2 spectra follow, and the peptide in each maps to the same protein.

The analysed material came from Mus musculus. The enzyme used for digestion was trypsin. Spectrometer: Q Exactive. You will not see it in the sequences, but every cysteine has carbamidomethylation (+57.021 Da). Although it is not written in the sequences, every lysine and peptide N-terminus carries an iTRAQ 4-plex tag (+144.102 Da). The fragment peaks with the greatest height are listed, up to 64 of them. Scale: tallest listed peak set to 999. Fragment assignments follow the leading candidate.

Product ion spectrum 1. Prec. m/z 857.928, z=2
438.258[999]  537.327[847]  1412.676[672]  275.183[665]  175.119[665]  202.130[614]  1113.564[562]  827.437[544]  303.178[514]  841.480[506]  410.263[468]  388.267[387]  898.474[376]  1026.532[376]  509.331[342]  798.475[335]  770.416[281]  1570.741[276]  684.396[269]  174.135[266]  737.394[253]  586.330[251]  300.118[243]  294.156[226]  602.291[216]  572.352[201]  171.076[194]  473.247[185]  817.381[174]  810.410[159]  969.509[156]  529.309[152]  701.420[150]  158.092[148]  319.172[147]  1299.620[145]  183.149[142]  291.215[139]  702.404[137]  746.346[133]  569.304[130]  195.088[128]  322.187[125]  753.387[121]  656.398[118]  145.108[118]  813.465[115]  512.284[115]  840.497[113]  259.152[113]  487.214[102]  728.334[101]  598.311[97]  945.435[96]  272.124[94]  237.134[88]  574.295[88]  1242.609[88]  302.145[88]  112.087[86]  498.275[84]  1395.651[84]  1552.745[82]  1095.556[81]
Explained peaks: [(175.12, "y1 +R"), (319.17, "y3 +GS"), (529.31, "y5 +PI"), (586.33, "y6 +G"), (770.42, "y8 +PS"), (827.44, "y9 +G"), (898.47, "y10 +A"), (969.51, "y11 +A"), (1026.53, "y12 +G"), (1113.56, "y13 +S"), (1242.61, "y14 +E"), (1299.62, "y15 +G"), (1412.68, "y16 +P(ox)"), (202.13, "b1 +G"), (303.18, "b2 +T"), (473.25, "b4 +P(ox)G"), (602.29, "b5 +E"), (746.35, "b7 +SG"), (817.38, "b8 +A"), (945.44, "b10 +AG"), (158.09, "y1-NH3"), (302.15, "y3-NH3"), (512.28, "y5-NH3"), (569.30, "y6-NH3"), (753.39, "y8-NH3"), (810.41, "y9-NH3"), (1095.56, "y13-H2O"), (1395.65, "y16-NH3"), (728.33, "b7-H2O"), (174.14, "a1"), (275.18, "a2"), (574.30, "a5"), (171.08, "int. P(ox)G"), (272.12, "int. TP(ox)G"), (300.12, "int. P(ox)GE"), (112.09, "imm R-NH3"), (145.11, "cleaved tag")]
Suggested sequence: GTP(ox)GESGAAGPSGPIGSR (0.90)

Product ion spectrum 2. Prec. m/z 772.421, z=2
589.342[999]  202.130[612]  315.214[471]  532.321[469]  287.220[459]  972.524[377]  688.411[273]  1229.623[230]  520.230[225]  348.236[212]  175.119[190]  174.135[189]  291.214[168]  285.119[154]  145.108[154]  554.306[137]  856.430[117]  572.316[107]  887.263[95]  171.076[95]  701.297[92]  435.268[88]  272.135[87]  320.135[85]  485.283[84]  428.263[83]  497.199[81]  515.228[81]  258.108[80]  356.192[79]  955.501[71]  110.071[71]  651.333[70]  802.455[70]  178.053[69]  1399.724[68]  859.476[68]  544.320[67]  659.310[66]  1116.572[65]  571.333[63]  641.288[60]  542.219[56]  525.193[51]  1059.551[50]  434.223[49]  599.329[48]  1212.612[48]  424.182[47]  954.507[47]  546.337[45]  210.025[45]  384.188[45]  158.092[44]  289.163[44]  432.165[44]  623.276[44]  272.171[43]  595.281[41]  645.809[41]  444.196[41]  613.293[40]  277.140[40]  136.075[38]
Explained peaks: [(291.21, "y1 +K"), (348.24, "y2 +G"), (435.27, "y3 +S"), (532.32, "y4 +P"), (589.34, "y5 +G"), (688.41, "y6 +V"), (802.46, "y7 +N"), (859.48, "y8 +G"), (972.52, "y9 +P(ox)"), (1059.55, "y10 +S"), (1116.57, "y11 +G"), (1229.62, "y12 +P(ox)"), (202.13, "b1 +G"), (315.21, "b2 +L"), (428.26, "b3 +P(ox)"), (485.28, "b4 +G"), (572.32, "b5 +S"), (856.43, "b8 +P(ox)GN"), (955.50, "b9 +V"), (571.33, "y5-H2O"), (954.51, "y9-H2O"), (554.31, "b5-H2O"), (174.14, "a1"), (287.22, "a2"), (544.32, "a5"), (171.08, "int. P(ox)G"), (258.11, "int. P(ox)GS"), (285.12, "int. P(ox)GN"), (384.19, "int. P(ox)GNV"), (542.22, "int. P(ox)GSP(ox)GN"), (145.11, "cleaved tag")]
Suggested sequence: GLP(ox)GSP(ox)GNVGPSGK (0.90)

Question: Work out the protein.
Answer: Collagen alpha-2(I) chain (Col1a2, Q01149).

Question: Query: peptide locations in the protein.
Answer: GLPGSPGNVGPSGK (457-470), GTPGESGAAGPSGPIGSR (598-615).

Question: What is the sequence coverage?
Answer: That is 32 of 1372 residues, so 2%.